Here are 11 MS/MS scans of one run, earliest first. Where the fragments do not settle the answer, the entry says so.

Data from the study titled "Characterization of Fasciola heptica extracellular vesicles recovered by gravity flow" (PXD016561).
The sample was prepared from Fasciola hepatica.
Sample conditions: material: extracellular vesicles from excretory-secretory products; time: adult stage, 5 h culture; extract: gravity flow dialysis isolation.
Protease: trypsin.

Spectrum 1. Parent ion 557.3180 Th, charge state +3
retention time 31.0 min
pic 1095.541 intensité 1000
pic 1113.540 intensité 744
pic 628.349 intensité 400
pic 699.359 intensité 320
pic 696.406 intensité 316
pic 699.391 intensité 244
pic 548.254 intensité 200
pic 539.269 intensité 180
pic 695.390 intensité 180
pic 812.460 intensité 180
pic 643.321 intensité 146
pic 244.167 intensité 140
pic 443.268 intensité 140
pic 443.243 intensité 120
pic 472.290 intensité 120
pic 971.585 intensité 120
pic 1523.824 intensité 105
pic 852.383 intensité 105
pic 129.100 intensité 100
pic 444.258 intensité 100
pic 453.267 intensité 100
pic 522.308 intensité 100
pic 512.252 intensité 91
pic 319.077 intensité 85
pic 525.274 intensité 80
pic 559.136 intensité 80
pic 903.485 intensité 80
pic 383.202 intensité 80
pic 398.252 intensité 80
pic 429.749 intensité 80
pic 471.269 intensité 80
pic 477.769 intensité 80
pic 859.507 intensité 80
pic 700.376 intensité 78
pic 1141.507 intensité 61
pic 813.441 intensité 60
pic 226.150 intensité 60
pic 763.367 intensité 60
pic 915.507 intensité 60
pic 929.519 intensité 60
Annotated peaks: y4 443.268, y6 628.349, y7 699.391, y8 812.460, b2²⁺ 129.100, b7²⁺ 429.749, b8 971.585, b14 1523.824, b8-NH3²⁺ 477.769
Possible identities:
1. KKVLTC(+57.02)QLAGQPQAK - strong
Error: -1.4 ppm
Share of listed intensity explained: 22%
Source protein: Glioma pathogenesis protein 1 (D915_007121, A0A4E0RYW8)
Observed mass: 1668.932 Da

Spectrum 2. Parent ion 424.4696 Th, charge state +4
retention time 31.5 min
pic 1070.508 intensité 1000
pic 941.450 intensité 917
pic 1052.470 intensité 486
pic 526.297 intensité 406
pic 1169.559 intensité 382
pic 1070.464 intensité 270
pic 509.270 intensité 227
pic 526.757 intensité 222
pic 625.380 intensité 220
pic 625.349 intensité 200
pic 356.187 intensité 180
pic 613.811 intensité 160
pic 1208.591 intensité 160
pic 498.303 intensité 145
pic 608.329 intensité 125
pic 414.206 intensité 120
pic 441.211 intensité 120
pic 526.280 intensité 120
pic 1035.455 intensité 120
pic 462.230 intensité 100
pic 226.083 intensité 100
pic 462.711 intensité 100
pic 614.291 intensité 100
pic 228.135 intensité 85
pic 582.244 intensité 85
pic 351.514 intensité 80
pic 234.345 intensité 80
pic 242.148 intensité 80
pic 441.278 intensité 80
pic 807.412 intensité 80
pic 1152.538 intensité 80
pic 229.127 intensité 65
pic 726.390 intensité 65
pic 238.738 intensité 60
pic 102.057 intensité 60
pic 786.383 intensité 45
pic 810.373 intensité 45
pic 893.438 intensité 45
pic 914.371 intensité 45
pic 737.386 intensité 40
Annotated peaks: y6²⁺ 414.206, y7 941.450, y8 1070.508, y9 1169.559, b2 242.148, b3 356.187, b5 526.297, y6-NH3 810.373, y7-H2O²⁺ 462.230, y7-NH3²⁺ 462.711, y8-H2O 1052.470, y9-NH3 1152.538, y10-H2O 1208.591, b5-NH3 509.270, b6-NH3 608.329, b7-NH3 737.386, a5 498.303, internal NI 228.135
Possible identities:
1. LQNIGVENTEEHRR - strong
Error: -0.2 ppm
Share of listed intensity explained: 66%
Source protein: Fructose-bisphosphate aldolase (D915_006642, A0A2H1C7F2)
Observed mass: 1693.849 Da

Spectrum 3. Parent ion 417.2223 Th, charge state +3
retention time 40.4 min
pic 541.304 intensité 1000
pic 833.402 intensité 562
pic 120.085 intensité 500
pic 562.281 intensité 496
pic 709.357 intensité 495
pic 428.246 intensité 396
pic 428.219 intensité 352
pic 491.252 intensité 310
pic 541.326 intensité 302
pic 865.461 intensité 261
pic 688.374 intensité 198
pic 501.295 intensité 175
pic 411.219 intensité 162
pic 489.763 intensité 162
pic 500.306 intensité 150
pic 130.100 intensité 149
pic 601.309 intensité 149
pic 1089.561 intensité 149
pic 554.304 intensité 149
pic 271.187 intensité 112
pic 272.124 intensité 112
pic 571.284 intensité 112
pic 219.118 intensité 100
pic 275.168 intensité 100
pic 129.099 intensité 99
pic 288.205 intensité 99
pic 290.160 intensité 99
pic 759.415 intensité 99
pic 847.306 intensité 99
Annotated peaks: y3 275.168, y5 491.252, y6 562.281, y7 709.357, b4 428.219, b5 541.304, b6 688.374, b7 759.415, a3 271.187, parent-H2O³⁺ 411.219, internal AAE 272.124
Possible identities:
1. RAAEIFATDGAK - strong
Error: -0.9 ppm
Share of listed intensity explained: 48%
Source protein: Anoctamin (D915_000900, A0A4E0S3V9)
Observed mass: 1248.645 Da

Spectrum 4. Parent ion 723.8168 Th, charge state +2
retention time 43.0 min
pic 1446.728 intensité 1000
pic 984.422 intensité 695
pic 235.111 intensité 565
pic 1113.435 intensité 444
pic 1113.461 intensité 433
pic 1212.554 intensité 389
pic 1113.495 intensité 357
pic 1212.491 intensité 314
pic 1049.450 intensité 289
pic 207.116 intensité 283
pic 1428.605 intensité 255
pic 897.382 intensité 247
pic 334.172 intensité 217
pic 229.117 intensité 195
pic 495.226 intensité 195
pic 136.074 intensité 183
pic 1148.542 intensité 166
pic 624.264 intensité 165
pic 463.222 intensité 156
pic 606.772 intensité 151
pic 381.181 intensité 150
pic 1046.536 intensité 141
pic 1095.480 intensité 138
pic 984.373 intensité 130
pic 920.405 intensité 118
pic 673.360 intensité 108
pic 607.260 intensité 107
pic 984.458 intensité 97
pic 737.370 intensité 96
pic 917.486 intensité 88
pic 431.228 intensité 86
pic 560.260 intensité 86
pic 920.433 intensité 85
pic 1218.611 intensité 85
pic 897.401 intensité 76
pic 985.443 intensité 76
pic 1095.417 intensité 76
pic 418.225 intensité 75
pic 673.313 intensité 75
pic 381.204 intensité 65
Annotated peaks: y3 381.181, y4 495.226, y5 624.264, y7 897.382, y8 984.422, y9 1113.461, y10 1212.554, y10²⁺ 606.772, b2 235.111, b3 334.172, b4 463.222, y4-CH4SO 431.228, y6-CH4SO 673.360, b9-NH3 1049.450, a2 207.116, imm(Y) 136.074
Possible identities:
1. AYVESC(+57.02)LENSM(+15.99)K - very strong
Error: +1.6 ppm
Share of listed intensity explained: 50%
Source protein: IST1 homolog (D915_006997, A0A4E0RWL4)
Observed mass: 1445.619 Da

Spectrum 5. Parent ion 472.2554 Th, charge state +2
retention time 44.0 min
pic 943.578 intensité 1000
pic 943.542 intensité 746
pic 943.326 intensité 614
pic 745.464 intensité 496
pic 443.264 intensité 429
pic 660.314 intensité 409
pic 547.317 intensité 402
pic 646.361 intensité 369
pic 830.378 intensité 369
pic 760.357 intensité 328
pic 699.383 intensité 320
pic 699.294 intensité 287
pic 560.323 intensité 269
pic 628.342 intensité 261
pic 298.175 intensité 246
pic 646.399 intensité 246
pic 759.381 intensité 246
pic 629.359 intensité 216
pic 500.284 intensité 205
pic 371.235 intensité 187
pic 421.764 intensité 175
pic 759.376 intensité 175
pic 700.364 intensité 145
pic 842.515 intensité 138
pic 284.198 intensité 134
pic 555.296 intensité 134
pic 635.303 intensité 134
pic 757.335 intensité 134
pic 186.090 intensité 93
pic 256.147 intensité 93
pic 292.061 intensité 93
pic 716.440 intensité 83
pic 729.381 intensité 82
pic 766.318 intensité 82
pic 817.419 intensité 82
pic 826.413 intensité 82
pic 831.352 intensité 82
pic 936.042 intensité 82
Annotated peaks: y4 500.284, y5 660.314, y6 759.381, b3 284.198
Possible identities:
1. LAVC(+57.02)EVPR - strong
Error: +0.6 ppm
Share of listed intensity explained: 10%
Source protein: transketolase (D915_003268, A0A2H1CJ52)
Observed mass: 942.496 Da

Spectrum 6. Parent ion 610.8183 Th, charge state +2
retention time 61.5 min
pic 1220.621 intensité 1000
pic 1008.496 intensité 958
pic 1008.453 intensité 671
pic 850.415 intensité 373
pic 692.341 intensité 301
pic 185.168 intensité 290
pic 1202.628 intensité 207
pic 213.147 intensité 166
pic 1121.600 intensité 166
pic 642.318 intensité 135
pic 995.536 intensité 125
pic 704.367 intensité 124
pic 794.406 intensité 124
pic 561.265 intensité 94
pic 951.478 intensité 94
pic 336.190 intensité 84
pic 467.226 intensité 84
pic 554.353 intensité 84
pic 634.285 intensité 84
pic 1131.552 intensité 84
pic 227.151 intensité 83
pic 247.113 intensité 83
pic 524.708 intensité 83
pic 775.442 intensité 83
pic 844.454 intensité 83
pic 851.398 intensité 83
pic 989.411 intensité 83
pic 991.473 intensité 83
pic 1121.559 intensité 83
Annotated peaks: y6 692.341, y8 850.415, y10 1008.496, y11 1121.559, y9-H2O²⁺ 467.226, b7-H2O 642.318, a2 185.168
Possible identities:
1. VLGTGTMLDSAR - strong
Error: -0.8 ppm
Share of listed intensity explained: 37%
Observed mass: 1219.622 Da

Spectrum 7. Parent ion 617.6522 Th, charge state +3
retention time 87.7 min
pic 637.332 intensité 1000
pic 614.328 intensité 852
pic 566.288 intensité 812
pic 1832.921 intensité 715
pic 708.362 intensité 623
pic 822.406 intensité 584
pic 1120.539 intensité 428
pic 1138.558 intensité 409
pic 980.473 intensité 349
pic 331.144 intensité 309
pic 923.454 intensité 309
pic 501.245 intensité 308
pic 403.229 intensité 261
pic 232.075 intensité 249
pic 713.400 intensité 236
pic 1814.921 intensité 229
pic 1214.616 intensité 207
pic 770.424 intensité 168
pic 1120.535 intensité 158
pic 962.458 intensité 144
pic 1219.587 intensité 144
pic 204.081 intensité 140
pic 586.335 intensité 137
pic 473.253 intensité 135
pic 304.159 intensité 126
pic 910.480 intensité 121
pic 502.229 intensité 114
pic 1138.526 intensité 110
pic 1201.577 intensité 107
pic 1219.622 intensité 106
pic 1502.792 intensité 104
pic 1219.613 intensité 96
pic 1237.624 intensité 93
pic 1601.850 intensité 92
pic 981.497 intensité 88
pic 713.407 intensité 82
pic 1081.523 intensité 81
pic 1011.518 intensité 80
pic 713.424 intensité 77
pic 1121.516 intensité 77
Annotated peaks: y2 304.159, y3 403.229, y4 566.288, y5 637.332, y6 708.362, y7 822.406, y8 923.454, y9 980.473, y10 1081.523, y11 1138.558, y12 1237.624, b2 232.075, b3 331.144, b5 501.245, b6 614.328, b7 713.400, b8 770.424, b13 1214.616, y9-H2O 962.458, y11-H2O 1120.539, y11-NH3 1121.516, y12-H2O 1219.613, y15-H2O 1502.792, y16-H2O 1601.850, b10-H2O 910.480, b11-H2O 1011.518, a2 204.081, a5 473.253, a6 586.335
Possible identities:
1. C(+57.02)AVGLIVGTGTNAAYVER - very strong
Error: -0.5 ppm
Share of listed intensity explained: 82%
Source protein: Phosphotransferase (D915_000577, A0A4E0RNQ8)
Observed mass: 1849.935 Da

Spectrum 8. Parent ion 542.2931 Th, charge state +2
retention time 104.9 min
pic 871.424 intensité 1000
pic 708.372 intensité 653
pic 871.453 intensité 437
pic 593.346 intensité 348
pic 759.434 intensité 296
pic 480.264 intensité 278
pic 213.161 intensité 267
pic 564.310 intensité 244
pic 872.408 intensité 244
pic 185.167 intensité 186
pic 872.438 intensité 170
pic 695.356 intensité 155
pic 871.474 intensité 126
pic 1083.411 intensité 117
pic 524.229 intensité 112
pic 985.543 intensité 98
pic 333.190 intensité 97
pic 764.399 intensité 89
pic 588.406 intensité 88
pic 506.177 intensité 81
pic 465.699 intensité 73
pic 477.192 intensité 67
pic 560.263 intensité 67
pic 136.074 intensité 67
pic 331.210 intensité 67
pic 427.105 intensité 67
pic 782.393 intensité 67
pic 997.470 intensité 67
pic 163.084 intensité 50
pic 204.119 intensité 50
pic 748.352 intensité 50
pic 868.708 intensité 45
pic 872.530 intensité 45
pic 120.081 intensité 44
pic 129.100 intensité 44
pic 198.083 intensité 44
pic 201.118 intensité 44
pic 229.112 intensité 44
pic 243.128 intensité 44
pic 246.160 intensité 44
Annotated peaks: y2 246.160, y3 333.190, y4 480.264, y5 593.346, y6 708.372, y7 871.424, b2 213.161, a2 185.167, imm(F) 120.081, imm(Y) 136.074
Possible identities:
1. VLYDLFSAR - very strong
Error: -4.1 ppm
Share of listed intensity explained: 48%
Source protein: NCK-interacting protein with SH3 domain (D915_005788, A0A4E0RAE8)
Observed mass: 1082.572 Da

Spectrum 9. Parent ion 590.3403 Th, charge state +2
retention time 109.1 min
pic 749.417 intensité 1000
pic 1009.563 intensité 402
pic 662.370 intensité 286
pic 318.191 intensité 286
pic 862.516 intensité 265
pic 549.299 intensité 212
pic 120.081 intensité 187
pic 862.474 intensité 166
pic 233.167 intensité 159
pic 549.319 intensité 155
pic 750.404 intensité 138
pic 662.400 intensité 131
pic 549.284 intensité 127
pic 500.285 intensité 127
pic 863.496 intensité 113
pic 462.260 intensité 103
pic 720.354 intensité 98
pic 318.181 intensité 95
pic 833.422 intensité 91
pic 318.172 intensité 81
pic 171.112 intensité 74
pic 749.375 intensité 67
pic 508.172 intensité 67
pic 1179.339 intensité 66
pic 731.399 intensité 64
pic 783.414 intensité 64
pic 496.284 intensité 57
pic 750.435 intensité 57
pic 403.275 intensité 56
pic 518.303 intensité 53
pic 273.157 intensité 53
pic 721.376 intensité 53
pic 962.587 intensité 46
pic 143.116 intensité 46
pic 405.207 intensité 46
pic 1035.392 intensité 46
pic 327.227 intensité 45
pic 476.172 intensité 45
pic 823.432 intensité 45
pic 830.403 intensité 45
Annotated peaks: y3 318.181, y10 1009.563, b2 171.112, b8 749.417, b9 862.516, y10-H2O²⁺ 496.284, b8-H2O 731.399, a2 143.116
Possible identities:
1. GLPPALAELGNK - moderate
Observed mass: 1178.666 Da

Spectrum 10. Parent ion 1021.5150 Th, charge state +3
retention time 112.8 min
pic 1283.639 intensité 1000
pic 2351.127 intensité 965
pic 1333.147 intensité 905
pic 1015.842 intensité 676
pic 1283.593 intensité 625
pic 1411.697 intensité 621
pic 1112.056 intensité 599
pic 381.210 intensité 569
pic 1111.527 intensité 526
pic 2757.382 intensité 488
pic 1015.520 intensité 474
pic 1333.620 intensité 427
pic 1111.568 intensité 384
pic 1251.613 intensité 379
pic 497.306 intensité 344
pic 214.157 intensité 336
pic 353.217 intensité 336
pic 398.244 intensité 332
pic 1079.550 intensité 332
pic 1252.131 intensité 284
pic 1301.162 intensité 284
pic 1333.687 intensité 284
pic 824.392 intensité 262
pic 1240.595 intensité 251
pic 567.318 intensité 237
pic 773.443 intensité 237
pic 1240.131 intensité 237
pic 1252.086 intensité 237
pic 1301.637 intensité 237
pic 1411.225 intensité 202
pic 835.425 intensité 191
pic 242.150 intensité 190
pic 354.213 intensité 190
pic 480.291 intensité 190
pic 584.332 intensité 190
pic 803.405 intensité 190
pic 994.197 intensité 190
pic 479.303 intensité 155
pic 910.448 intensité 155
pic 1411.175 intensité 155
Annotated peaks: y19²⁺ 1111.527, y20 2351.127, y22²⁺ 1283.593, y23²⁺ 1333.147, y25²⁺ 1411.175, b2 242.150, b4 398.244, b5 497.306, b6 584.332, y19-CH4SO²⁺ 1079.550, y22-CH4SO²⁺ 1251.613, y25-CH4SO 2757.382, b4-NH3 381.210, b5-H2O 479.303, b5-NH3 480.291, b6-NH3 567.318, a2 214.157, parent-H2O³⁺ 1015.520, parent-NH3³⁺ 1015.842
Possible identities:
1. QIGVVSQEPNLLDM(+15.99)TLRENIAYGDNTR - weak
Observed mass: 3061.523 Da

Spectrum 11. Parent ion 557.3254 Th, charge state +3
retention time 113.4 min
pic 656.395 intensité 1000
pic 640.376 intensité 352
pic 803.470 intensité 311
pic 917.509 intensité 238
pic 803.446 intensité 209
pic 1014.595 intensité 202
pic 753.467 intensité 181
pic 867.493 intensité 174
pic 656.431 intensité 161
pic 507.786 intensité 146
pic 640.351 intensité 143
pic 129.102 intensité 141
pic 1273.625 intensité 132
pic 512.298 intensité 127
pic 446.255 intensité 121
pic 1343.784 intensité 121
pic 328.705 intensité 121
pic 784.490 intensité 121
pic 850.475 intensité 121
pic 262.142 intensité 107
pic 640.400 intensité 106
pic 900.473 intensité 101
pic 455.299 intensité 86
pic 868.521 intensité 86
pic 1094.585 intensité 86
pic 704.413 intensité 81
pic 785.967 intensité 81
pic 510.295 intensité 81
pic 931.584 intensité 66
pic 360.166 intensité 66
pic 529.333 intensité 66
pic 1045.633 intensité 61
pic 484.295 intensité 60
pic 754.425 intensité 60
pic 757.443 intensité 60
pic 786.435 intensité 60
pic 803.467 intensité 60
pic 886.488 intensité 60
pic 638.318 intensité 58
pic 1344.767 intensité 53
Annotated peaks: y2 262.142, y4 446.255, y6 656.395, y6²⁺ 328.705, y7 803.467, y8 917.509, b5 455.299, b7 640.376, b8 753.467, b9 867.493, b10²⁺ 507.786, y1-H2O 129.102, y7-NH3 786.435, y8-NH3 900.473, b9-NH3 850.475, b11-NH3 1094.585, internal PLLAD 510.295
Possible identities:
1. KVGGIGQLNFPLLADK - strong
Error: -1.1 ppm
Share of listed intensity explained: 56%
Observed mass: 1668.954 Da